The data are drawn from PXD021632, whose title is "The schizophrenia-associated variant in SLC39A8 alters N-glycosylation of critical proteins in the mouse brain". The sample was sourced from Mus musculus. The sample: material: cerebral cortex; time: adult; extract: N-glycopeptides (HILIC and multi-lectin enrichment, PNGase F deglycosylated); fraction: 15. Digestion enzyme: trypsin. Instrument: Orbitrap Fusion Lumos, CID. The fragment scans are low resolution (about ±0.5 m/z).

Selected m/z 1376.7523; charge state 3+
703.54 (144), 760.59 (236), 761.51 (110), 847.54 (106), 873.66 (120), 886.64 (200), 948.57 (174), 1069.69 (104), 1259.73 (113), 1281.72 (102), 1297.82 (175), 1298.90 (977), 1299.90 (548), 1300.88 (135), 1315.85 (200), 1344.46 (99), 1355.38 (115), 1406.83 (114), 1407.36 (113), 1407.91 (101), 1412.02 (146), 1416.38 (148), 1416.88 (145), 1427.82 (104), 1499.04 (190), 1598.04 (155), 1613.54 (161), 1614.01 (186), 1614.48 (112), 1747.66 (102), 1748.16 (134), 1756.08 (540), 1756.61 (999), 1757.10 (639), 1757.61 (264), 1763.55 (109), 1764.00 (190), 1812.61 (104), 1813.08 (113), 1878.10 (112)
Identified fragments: y10+ (1298.90) | y10+ isotope (1299.90) | y31++ (1756.08) | y5+ (760.59) | b9-NH3+ (886.64) | b25++ (1315.85) | y12+ (1499.04) | b13+ (1297.82) | y28++ (1613.54) | y13+ (1598.04) | y11+ (1412.02) | y4+ (703.54) | y6+ (873.66) | b27-H2O++ or a14+ (1406.83) | y5+ isotope (761.51) | y32++ (1812.61)
Rank 1: NSFGVIPSTPLAIHTPLMPNQSIDVSLPLNTLGPVMK[TMT6plex] [90%]
Mods: a TMT 6/10/11-plex tag on K37; Chemical formula: C184[13C]4H308N45[15N]O53S2; Theoretical neutral mass: 4127.2366 Da; Backbone bonds with an ion: 11 of 36; Species: Mus musculus; Observed mass: 4127.235 Da